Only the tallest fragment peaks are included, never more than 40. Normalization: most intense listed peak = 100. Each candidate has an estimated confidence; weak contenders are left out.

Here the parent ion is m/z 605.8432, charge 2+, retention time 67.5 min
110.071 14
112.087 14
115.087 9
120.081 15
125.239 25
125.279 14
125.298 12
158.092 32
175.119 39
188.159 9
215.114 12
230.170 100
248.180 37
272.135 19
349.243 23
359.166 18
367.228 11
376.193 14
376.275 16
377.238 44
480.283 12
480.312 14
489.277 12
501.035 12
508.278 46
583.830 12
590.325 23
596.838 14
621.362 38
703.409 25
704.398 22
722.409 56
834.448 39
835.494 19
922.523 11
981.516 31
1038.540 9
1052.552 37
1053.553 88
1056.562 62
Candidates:
- [TMT6plex]-FMLTLSGGR, very strong, 99%
Molecular formula: C51[13C]4H92N13[15N]O14S
Monoisotopic mass: 1209.6743 Da
Neutral mass: 1209.672 Da
Stretches of unproven order: none
Assigned peaks: 112.09 is imm. R-17; 120.08 is imm. F; 158.09 is y1-17; 175.12 is y1; 215.11 is y2-17; 230.17 is intact tag; 272.14 is y3-17; 349.24 is a1; 359.17 is y4-17; 376.19 is y4; 377.24 is b1; 480.28 is a2; 489.28 is y5; 508.28 is b2; 590.33 is y6; 596.84 is precursor-18^2; 621.36 is b3; 703.41 is y7; 704.40 is b4-18; 722.41 is b4; 834.45 is y8; 835.49 is b5; 922.52 is b6

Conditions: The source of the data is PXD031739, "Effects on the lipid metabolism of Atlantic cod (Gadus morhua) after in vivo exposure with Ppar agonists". Sample organism: Gadus morhua. Recorded for this sample: material: liver. The protease used was trypsin. Measured on Q Exactive (HCD).